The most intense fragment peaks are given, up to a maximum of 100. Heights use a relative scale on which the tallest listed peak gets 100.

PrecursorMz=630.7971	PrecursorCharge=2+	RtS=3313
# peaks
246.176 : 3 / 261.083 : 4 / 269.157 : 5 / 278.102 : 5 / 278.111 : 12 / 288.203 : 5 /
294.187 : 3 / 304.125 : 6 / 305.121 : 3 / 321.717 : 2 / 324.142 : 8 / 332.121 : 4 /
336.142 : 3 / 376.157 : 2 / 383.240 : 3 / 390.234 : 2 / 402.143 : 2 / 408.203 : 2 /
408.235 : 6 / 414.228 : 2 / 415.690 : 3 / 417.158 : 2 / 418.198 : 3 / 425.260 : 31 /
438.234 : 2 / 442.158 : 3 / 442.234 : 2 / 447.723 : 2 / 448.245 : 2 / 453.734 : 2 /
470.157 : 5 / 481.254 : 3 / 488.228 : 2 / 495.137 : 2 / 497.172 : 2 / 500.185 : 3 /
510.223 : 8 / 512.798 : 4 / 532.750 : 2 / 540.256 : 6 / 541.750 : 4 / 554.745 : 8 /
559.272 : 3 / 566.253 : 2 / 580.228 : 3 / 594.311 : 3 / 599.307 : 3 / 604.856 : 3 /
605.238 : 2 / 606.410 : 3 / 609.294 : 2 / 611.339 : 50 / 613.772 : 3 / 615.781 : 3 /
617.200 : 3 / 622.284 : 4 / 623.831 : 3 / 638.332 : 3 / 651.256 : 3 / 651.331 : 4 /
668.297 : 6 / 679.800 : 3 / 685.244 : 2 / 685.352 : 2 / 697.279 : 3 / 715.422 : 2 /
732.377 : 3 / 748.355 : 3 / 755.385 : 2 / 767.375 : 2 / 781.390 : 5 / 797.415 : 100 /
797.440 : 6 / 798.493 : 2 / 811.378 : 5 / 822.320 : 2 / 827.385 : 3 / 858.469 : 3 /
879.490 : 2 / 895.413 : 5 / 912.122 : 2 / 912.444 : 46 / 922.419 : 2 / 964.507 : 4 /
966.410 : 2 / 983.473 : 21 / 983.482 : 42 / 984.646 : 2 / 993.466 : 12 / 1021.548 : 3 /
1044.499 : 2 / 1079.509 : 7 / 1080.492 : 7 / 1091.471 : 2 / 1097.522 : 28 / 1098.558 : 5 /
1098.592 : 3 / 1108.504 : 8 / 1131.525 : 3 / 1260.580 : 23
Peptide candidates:
- YNADWWHLR (0.99)
Mods: none; Monoisotopic mass: 1259.5836 Da; Precursor mass error: -3.1 ppm; Share of listed intensity explained: 60%; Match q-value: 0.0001; Neutral mass: 1259.580 Da; Stretches of unproven order: L8-R9
Peak assignments:
797.415: y5
611.339: y4
912.444: y6
983.482: y7
425.260: y3
1097.522: y8
1260.580: prec
278.111: b2
324.142: int WH
510.223: int WWH
1080.492: y8-NH3
1079.509: y8-H2O
540.256: y8-H2O 2+
408.235: y3-NH3
895.413: y6-NH3
288.203: y2
261.083: b2-NH3
622.284: prec-NH3 2+
332.121: b3-NH3
594.311: y4-NH3
447.723: y6-H2O 2+

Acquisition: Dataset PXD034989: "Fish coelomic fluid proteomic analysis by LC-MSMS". Proteolytic enzyme: trypsin. Note that the instrument was timsTOF Pro.